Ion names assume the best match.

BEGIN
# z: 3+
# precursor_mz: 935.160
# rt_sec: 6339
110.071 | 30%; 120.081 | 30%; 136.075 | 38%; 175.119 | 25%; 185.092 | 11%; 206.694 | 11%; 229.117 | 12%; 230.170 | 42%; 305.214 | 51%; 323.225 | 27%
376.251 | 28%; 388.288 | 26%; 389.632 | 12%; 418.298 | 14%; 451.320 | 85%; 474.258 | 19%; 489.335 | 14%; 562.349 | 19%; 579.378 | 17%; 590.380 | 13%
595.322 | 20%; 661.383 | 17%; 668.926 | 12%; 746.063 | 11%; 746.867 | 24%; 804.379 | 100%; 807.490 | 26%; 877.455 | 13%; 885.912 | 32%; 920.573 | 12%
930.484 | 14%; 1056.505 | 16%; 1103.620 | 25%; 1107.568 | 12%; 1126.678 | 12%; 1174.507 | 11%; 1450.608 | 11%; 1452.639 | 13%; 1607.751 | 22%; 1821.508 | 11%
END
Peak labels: b11²⁺ at 804.379, y1 at 451.320, intact tag at 305.214, imm(Y) at 136.075, b12²⁺ at 885.912, y4 at 807.490, b10²⁺ at 746.867, b11 at 1607.751, b7²⁺ at 595.322, b5²⁺ at 474.258, y2-NH3 at 562.349, y2 at 579.378, b15²⁺ at 1056.505, b5-NH3 at 930.484, y5 at 920.573, internal DL at 229.117, y16²⁺ at 1107.568
Candidates:
1. [TMTpro]-ERDLELEMGDDYILDLQK[TMTpro] | 99%
Modified residues: a TMTpro tag on the N-terminus and a TMTpro tag on K18; Bonds covered: 11 of 17; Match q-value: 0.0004; Source protein: GTP-binding protein 4 (Gtpbp4, Q99ME9); Residues: 398-415; Taxon: Mus musculus; Order not shown by the fragments: E1-R2, D3-E5, L6-E7, M8-D10

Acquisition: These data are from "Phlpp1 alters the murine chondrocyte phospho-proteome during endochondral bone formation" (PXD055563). The sample comes from Mus musculus. Sample conditions: material: chondrocytes; extract: total protein (unenriched); fraction: 05. Proteins were subjected to digestion with trypsin. Acquisition was done on Orbitrap Fusion Lumos.